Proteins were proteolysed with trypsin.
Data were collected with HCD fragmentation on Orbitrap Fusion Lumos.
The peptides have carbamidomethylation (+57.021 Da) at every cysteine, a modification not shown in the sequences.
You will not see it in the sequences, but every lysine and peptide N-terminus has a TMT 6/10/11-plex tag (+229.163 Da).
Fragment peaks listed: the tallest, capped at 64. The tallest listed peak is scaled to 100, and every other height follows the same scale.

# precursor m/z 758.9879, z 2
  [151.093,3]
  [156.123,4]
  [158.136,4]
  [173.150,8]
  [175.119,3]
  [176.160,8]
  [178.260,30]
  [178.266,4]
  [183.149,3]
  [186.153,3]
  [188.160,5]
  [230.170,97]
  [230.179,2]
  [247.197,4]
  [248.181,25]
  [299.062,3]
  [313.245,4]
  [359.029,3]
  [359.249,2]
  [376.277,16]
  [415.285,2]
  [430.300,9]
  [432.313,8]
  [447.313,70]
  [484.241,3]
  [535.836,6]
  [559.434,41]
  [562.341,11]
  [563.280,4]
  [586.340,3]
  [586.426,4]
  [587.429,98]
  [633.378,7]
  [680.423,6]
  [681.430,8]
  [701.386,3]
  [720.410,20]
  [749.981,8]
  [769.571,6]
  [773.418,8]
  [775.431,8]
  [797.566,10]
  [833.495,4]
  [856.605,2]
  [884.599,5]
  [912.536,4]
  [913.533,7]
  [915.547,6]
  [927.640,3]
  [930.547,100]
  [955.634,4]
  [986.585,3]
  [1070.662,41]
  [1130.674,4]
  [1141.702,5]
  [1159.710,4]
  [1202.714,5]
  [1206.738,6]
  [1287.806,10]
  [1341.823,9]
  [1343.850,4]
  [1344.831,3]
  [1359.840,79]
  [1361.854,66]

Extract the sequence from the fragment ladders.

With a charge of 2+, the precursor at m/z 758.9879 amounts to 1515.961 Da as a neutral molecule.

Start at 19.018 (water plus a proton) and follow the y series from the C-terminus:
y1 376.277: +357.259 = K(+229.16)
y2 447.313: +71.036 = A
y3 562.341: +115.028 = D
y4 633.378: +71.037 = A
y5 720.410: +87.032 = S
y6 833.495: +113.085 = L/I
y7 930.547: +97.052 = P
MH+ minus the last y ion: 586.42 = K(+229.16) with the terminal +229.16

b ladder (N-terminus first), start = proton (1.007):
b1 587.429: +586.422 = K(+229.16) with the terminal +229.16
b3 797.566: +210.137 = perhaps L/I + P (order unknown)
b4 884.599: +87.033 = S
b5 955.634: +71.035 = A
b6 1070.662: +115.028 = D
b7 1141.702: +71.040 = A
Between the last b ion and the whole peptide (MH+ - H2O): 357.26 = K(+229.16)

The spectrum matches KPISADAK, whose calculated mass is 1515.959 Da. The masses do not tell L from I, so that choice is not read from the ladders.

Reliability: 0.99
Identified fragments: 930.547 -> y7; 587.429 -> b1; 230.170 -> tag ion; 447.313 -> y2; 1070.662 -> b6; 559.434 -> a1; 720.410 -> y5; 376.277 -> y1; 562.341 -> y3; 797.566 -> b3; 749.981 -> p-H2O++; 633.378 -> y4; 535.836 -> b6++; 769.571 -> a3; 884.599 -> b4; 1141.702 -> b7; 833.495 -> y6; 912.536 -> y7-H2O; 955.634 -> b5; 927.640 -> a5; 484.241 -> int. PISAD; 856.605 -> a4; 359.249 -> y1-NH3